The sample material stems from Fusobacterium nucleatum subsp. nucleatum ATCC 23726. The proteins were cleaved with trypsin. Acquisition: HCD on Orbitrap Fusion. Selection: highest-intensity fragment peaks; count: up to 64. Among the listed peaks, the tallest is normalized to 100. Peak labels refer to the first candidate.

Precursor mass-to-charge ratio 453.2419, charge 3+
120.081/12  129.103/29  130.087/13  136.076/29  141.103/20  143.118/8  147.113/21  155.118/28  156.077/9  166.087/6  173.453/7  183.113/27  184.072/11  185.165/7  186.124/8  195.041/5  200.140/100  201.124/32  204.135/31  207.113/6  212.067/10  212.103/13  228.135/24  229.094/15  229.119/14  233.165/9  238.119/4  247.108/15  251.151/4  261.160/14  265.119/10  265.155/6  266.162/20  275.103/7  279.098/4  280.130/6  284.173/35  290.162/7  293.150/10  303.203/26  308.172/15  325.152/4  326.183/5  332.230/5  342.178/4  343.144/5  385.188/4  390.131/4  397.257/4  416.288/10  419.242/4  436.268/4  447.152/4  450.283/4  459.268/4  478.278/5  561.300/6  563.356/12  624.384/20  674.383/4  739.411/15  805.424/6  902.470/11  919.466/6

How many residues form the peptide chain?
Number of residues: 12.

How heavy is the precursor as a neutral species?
1356.704 Da. Working: subtract the proton mass 1.00728 from the m/z, then multiply by 3.

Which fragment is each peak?
* 147.113 = y1
* 284.173 = y2
* 397.257 = y3
* 624.384 = y6
* 739.411 = y7
* 902.470 = y8
* 228.135 = b2
* 129.103 = y1-H2O
* 130.087 = y1-NH3
* 266.162 = y2-H2O
* 436.268 = y4-H2O
* 200.140 = a2
* 308.172 = internal GLH
* 136.076 = imm Y

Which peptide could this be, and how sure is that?
1. NIVEYDGIGLHK | 99%

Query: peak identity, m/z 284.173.
For m/z 284.173, the assignment is y2: the last 2 residues (HK), charge 1+.

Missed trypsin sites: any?
None present.